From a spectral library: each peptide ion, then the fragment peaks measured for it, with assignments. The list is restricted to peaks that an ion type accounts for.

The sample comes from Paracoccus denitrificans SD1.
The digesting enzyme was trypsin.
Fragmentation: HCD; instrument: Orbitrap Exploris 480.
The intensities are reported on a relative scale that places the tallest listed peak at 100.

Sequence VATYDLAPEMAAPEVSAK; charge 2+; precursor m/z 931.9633
129.102 4 y1-H2O
136.076 5 Imm-Y
171.113 8 b2
173.092 3 AT internal
227.102 4 PE internal
237.124 4 TY-CO internal
254.150 6 b3-H2O
258.144 10 VSA internal
265.118 3 TY internal
272.160 9 b3
279.096 3 YD internal
300.157 4 DLA internal
305.182 7 y3
358.142 2 PEM internal
380.145 14 TYD internal
392.181 5 YDL internal
404.250 3 y4
417.212 3 b4-H2O
451.181 8 ATYD internal
493.229 3 TYDL internal
500.215 9 PEMAA internal
532.239 7 b5-H2O
550.251 6 b5
565.278 4 y11^2
630.345 41 y6
645.321 7 b6-H2O
663.337 4 b6
701.381 10 y7
716.358 7 b7-H2O
734.373 5 b7
772.417 8 y8
903.461 6 y9
1032.508 3 y10
1129.555 100 y11
1200.592 26 y12
1313.673 6 y13
1428.710 6 y14
Estimated confidence: firm